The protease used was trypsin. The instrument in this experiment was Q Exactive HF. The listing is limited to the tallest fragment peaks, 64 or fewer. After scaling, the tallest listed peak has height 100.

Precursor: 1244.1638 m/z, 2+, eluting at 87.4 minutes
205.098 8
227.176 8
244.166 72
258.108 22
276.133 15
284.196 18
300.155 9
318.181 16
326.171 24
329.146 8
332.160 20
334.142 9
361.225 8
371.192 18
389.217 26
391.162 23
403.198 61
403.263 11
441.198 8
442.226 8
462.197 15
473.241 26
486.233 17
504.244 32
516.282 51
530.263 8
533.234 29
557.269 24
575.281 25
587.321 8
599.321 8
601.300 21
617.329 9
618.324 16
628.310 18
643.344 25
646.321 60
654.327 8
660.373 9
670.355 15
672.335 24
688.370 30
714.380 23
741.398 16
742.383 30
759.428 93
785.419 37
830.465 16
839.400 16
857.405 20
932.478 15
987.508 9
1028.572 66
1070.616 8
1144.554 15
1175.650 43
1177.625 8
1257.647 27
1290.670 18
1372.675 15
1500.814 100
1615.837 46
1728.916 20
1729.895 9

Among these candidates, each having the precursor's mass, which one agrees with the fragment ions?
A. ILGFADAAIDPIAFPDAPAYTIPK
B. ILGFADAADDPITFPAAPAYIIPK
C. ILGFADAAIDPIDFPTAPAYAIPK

C, ILGFADAAIDPIDFPTAPAYAIPK. Count of matched b and y ions: 10 for A, 6 for B and 14 for C.

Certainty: 99%
Fragment ions: y14 at 1500.814 | y7 at 759.428 | y2 at 244.166 | y10 at 1028.572 | int APAY at 403.198 | int PAYAI at 516.282 | y15 at 1615.837 | y11 at 1175.650 | b7 at 688.370 | y14-NH3++ at 742.383 | int PIDF at 473.241 | int LGFA at 389.217 | int IDP at 326.171 | int GFAD at 391.162 | int ADA at 258.108 | int PTAPAY at 601.300 | int PAY at 332.160 | b17 at 1728.916 | y12 at 1290.670 | int DAAI at 371.192 | b3 at 284.196 | y8 at 830.465 | int LGF at 318.181 | b8-H2O at 741.398 | int GFA at 276.133 | b7-H2O at 670.355 | a7 at 660.373 | b10 at 987.508 | int FAD at 334.142 | b6 at 617.329 | int AID at 300.155 | b2 at 227.176 | int GF at 205.098 | int ADAA at 329.146 | b6-H2O at 599.321 | int DPID at 441.198